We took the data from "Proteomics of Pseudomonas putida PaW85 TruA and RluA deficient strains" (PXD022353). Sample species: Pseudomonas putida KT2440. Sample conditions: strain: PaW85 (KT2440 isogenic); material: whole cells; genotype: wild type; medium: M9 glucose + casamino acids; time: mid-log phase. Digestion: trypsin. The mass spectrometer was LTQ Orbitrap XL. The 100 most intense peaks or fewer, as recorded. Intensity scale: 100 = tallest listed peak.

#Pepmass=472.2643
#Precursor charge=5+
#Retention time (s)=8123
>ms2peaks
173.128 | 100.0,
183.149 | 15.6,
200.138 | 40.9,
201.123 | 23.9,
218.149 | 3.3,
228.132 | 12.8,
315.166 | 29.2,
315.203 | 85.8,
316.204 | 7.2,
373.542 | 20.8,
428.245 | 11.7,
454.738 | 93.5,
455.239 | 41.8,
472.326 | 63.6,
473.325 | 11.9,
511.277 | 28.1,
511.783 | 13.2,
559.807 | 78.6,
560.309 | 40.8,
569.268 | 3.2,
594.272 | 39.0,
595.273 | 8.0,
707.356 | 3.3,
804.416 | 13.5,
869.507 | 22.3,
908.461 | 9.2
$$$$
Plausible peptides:
* SLNIVDKVIQEPLGGAHRDPAK: probable
Modified residues: none; Calculated monoisotopic mass: 2356.2863 Da; Backbone bonds with an ion: 9 of 21; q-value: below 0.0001; Observed mass: 2356.285 Da; Order not shown by the fragments: S1-L2, V5-V8, I9-E11, G14-D19, A21-K22
Annotation:
a2: 173.128
y2-H2O: 200.138
b2: 201.123
y2: 218.149
int LN: 228.132
b3: 315.166
y3: 315.203
y3 isotope: 316.204
y11+++: 373.542
b4: 428.245
y9++: 454.738
y9++ isotope: 455.239
y10++: 511.277
y10++ isotope: 511.783
y11++: 559.807
y11++ isotope: 560.309
b8: 869.507
y9: 908.461